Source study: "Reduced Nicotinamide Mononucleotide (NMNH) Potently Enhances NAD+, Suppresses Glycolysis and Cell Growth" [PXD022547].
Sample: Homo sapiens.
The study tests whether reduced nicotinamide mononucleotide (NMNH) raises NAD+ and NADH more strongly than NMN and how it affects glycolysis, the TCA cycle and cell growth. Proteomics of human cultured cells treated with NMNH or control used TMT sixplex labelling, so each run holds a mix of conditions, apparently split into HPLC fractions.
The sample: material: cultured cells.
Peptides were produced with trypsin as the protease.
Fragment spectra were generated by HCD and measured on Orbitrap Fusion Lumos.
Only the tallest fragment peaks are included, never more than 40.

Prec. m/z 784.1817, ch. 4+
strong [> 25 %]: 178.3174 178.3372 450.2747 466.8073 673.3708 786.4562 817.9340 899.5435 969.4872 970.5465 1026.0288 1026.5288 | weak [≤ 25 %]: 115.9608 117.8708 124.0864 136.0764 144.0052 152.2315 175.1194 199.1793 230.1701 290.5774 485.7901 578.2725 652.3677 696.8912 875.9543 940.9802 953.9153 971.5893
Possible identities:
  [+229.1629]-SLQDIIAILGMDELSEEDK[+229.1629]LTVSR, 0.90
Intensity explained: 55%
Backbone bonds with an ion: 10 of 23
What each peak is:
- 175.1194: y1
- 466.8073: y6(2+)
- 696.8912: y10(2+)
- 817.9340: y12(2+)
- 940.9802: y14(2+)
- 969.4872: y15(2+)
- 1026.0288: y16(2+)
- 673.3708: b4
- 786.4562: b5
- 899.5435: b6
- 230.1701: intact tag
- 1026.5288: y16(2+) 13C